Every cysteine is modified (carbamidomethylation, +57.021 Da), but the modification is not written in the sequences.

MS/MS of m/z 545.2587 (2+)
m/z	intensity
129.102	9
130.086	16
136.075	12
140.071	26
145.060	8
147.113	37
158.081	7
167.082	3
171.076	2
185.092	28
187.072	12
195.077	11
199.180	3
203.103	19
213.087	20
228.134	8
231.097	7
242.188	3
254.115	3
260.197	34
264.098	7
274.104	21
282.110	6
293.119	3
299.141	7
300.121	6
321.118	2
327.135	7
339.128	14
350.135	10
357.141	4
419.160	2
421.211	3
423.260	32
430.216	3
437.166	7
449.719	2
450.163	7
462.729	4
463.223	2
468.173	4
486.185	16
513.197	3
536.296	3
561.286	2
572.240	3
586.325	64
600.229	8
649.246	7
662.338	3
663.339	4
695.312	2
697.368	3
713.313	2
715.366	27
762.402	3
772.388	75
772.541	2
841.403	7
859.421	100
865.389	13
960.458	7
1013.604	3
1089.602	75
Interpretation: ETSGEYYLK (prob. 99%)
Precursor error: +0.2 ppm
Matched intensity: 67%
Backbone bonds with an ion: 7 of 8
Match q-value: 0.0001
Precursor neutral mass: 1088.503 Da
Residues the ladder does not order: E1-T2
Annotated peaks: [(147.11, "y(1)"), (260.20, "y(2)"), (423.26, "y(3)"), (586.33, "y(4)"), (715.37, "y(5)"), (772.39, "y(6)"), (859.42, "y(7)"), (430.22, "y(7)^2+"), (231.10, "b(2)"), (129.10, "y(1)-H2O"), (130.09, "y(1)-NH3"), (242.19, "y(2)-H2O"), (841.40, "y(7)-H2O"), (421.21, "y(7)-H2O^2+"), (213.09, "b(2)-H2O"), (300.12, "b(3)-H2O"), (357.14, "b(4)-H2O"), (486.19, "b(5)-H2O"), (649.25, "b(6)-H2O"), (203.10, "a(2)"), (145.06, "internal SG"), (187.07, "internal GE"), (274.10, "internal SGE"), (299.14, "internal YY-CO"), (327.14, "internal YY"), (350.14, "internal GEY"), (437.17, "internal SGEY"), (513.20, "internal GEYY"), (136.08, "immonium Y")]

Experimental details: Species in the dataset: Spodoptera frugiperda and Trichoplusia ni. Recorded for this sample: strain: High Five; material: cells; extract: tryptic peptides, high pH reversed-phase prefractionated; method: MaxQuant Andromeda peak list, HCD FTMS. For digestion, trypsin was used. The peak lists were processed by MaxQuant, which moves fragments of known charge to their 1+ m/z.